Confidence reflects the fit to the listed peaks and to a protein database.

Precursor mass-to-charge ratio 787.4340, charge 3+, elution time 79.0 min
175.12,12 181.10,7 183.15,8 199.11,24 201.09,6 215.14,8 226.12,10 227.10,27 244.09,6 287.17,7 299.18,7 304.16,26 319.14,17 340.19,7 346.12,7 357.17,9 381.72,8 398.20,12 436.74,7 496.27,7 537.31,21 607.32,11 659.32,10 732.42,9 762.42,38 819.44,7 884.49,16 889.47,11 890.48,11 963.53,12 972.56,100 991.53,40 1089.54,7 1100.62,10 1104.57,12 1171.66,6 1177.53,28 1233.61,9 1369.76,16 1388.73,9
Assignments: 972.56: y9, 991.53: b11, 762.42: y7, 199.11: TP internal, 537.31: y5, 1369.76: y13, 963.53: a11, 398.20: PTAQ internal, 175.12: y1, 890.48: b10, 226.12: QP internal, 1100.62: y10, 1388.73: b15, 357.17: SATP internal, 732.42: b8, 381.72: y7^2, 819.44: b9, 496.27: b11^2, 299.18: b3, 181.10: TP-18 internal, 436.74: b10-18^2, 1171.66: y11
Putative IDs:
1. AARPPPAASATPTAQPLPQPPAPR | 0.90
Formula: C105H170N32O30 | Calculated monoisotopic mass: 2359.2761 Da | Precursor mass error: +1.7 ppm | Bonds covered: 11 of 23

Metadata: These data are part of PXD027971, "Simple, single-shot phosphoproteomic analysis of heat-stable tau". Species in the dataset: Macaca mulatta and Rattus norvegicus. Sample details: material: dorsolateral prefrontal cortex; time: 25.3 years of age; age group: aged; extract: heat-stable fraction, total lysate (unenriched). Digestion enzyme: trypsin. Tandem mass spectra were obtained on Q Exactive.